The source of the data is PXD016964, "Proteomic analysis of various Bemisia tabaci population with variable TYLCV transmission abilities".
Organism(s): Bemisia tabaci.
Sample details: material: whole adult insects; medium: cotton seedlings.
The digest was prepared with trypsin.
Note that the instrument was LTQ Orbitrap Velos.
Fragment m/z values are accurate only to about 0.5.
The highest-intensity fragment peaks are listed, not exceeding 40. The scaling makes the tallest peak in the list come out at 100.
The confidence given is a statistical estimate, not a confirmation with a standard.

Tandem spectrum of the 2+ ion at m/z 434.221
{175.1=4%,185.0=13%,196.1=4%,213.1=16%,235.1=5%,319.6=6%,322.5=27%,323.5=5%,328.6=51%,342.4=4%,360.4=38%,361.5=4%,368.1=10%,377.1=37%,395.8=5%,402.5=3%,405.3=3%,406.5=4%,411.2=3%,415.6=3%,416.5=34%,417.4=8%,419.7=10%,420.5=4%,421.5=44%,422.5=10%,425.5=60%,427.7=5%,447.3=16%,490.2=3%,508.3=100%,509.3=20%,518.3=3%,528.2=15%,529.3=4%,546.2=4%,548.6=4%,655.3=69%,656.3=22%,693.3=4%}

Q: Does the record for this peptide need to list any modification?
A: Negative.

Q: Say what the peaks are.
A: 175.1 = y1+, 185.0 = a2+, 213.1 = b2+, 322.5 = y2+, 328.6 = y5++, 360.4 = b3+, 361.5 = b3+ isotope, 377.1 = y6++, 421.5 = y3+, 422.5 = y3+ isotope, 425.5 = precursor-H2O++, 447.3 = b4+, 490.2 = y4-H2O+, 508.3 = y4+, 509.3 = y4+ isotope, 518.3 = a5+, 528.2 = b5-H2O+, 529.3 = b5-H2O+ isotope, 546.2 = b5+, 655.3 = y5+, 656.3 = y5+ isotope, 693.3 = b6+

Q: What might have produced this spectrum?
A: DPFSVFR, probability 0.99

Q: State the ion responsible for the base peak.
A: Ion y4+ is the peak at m/z 508.3: the last 4 residues (SVFR), charge 1+.

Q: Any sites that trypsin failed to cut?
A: The peptide contains none.

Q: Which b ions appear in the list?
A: b2, b3, b4, b5 and b6.